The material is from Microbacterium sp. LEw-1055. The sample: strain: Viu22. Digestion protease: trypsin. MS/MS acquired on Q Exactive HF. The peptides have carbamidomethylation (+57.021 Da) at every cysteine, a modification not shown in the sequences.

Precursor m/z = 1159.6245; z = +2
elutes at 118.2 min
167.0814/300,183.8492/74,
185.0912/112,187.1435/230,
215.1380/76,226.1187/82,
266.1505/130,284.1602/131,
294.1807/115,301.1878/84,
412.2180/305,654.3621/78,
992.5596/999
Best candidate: TIPSVQLNDGTSIPQLGFGVFK - 0.60
Peak identities: {"y2": 294.1807, "y6": 654.3621, "y9": 992.5596, "b2": 215.1380, "a2": 187.1435, "internal-PS-H2O": 167.0814, "internal-PS": 185.0912, "internal-PQ": 226.1187, "internal-PSV-H2O": 266.1505, "internal-PSV": 284.1602, "internal-PSVQ": 412.2180}